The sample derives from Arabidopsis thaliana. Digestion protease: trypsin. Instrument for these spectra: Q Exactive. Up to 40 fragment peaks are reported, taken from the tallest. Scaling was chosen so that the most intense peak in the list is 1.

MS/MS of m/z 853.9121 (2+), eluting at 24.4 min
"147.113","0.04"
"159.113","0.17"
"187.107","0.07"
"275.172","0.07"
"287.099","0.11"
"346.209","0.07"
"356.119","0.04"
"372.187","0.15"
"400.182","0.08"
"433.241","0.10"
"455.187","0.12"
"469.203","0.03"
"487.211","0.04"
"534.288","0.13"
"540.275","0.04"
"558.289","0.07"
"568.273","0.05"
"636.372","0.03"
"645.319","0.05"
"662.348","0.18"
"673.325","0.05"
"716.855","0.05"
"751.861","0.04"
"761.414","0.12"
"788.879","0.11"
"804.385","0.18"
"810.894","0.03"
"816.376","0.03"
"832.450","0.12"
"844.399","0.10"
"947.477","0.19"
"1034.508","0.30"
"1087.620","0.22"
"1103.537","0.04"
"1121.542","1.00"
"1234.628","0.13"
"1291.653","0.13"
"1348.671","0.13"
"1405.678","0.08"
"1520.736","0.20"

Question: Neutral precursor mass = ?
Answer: The calculation (m/z − 1.00728) × 2 returns 1705.810 Da.

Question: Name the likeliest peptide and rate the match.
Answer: SVN[Deamidated]GGGISSDAVQTSAGAK
Confidence: firm

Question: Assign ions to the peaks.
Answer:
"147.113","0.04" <y1>
"159.113","0.17" <a2>
"187.107","0.07" <b2>
"275.172","0.07" <y3>
"287.099","0.11" <internal-N[Deamidated]GGG>
"346.209","0.07" <y4>
"356.119","0.04" <n/a>
"372.187","0.15" <n/a>
"400.182","0.08" <n/a>
"433.241","0.10" <y5>
"455.187","0.12" <b6-H2O>
"469.203","0.03" <n/a>
"487.211","0.04" <n/a>
"534.288","0.13" <y6>
"540.275","0.04" <n/a>
"558.289","0.07" <n/a>
"568.273","0.05" <b7-H2O>
"636.372","0.03" <n/a>
"645.319","0.05" <y7-NH3>
"662.348","0.18" <y7>
"673.325","0.05" <b8>
"716.855","0.05" <n/a>
"751.861","0.04" <y17-H2O 2+>
"761.414","0.12" <y8>
"788.879","0.11" <n/a>
"804.385","0.18" <n/a>
"810.894","0.03" <n/a>
"816.376","0.03" <n/a>
"832.450","0.12" <y9>
"844.399","0.10" <n/a>
"947.477","0.19" <y10>
"1034.508","0.30" <y11>
"1087.620","0.22" <n/a>
"1103.537","0.04" <y12-H2O>
"1121.542","1.00" <y12>
"1234.628","0.13" <y13>
"1291.653","0.13" <y14>
"1348.671","0.13" <y15>
"1405.678","0.08" <y16>
"1520.736","0.20" <y17>

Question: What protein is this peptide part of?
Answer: Histone acetyltransferase HAC1 (HAC1, Q9C5X9), residues 734 to 752; number of other genes with the same peptide: 3.

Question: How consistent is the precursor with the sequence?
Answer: Calculated m/z: 853.9132; error: -1.3 ppm.

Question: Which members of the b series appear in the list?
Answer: b2 and b8.

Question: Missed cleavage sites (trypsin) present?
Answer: None.